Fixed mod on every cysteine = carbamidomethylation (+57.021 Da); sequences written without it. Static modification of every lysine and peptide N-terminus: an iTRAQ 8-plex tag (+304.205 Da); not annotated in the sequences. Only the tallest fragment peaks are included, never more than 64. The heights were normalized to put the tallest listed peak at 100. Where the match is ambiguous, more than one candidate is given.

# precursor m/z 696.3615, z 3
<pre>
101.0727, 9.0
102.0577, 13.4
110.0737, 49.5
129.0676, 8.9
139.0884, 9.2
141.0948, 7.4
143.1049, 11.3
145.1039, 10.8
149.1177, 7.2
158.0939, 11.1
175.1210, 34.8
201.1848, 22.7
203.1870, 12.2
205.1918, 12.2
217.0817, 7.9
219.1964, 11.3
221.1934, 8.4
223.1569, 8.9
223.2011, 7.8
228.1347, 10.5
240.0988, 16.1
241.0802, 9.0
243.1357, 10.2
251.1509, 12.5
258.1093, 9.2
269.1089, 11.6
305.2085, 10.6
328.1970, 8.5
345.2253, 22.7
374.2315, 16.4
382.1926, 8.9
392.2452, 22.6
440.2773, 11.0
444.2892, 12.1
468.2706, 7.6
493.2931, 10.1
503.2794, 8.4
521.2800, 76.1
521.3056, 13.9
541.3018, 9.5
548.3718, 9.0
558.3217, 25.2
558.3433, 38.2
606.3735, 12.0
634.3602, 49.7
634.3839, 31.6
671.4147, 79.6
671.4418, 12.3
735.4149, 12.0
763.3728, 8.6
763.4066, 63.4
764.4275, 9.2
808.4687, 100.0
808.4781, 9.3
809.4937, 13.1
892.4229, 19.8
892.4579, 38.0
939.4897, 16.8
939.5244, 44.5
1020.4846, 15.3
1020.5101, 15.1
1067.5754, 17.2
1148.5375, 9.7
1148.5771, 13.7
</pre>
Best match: SELEEQQMHLNVGLR
ID confidence: firm, 99%
PTMs: only the fixed ones
Mass error: -7.5 ppm
Source protein: AAA+ ATPase domain-containing protein (DYNC1H1, A0ABI7XU61)
Residues: 3192-3206
Precursor neutral mass: 2086.063 Da
Order not shown by the fragments: G13-L14
Explained peaks: 110.0737 = H immonium, 158.0939 = y1-NH3, 175.1210 = y1, 223.1569 = internal-HL-CO, 228.1347 = internal-LN, 240.0988 = internal-EQ-H2O, 243.1357 = internal-EL, 251.1509 = internal-HL, 258.1093 = internal-EQ, 269.1089 = internal-MH, 328.1970 = y3-NH3, 345.2253 = y3, 382.1926 = internal-MHL, 392.2452 = b1, 444.2892 = y4, 493.2931 = a2, 503.2794 = b2-H2O, 521.2800 = b2, 541.3018 = y5-NH3, 558.3433 = y5, 606.3735 = a3, 634.3602 = b3, 671.4147 = y6, 735.4149 = a4, 763.4066 = b4, 808.4781 = y7, 892.4579 = b5, 939.5244 = y8, 1020.5101 = b6, 1067.5754 = y9, 1148.5771 = b7

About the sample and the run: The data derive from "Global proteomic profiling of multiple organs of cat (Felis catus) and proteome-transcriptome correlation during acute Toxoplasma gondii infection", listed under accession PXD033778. The sample material stems from Felis catus. Conditions of this sample: time: 7 days post-infection. Peptides were generated by digestion with trypsin. Instrument used: TripleTOF 5600.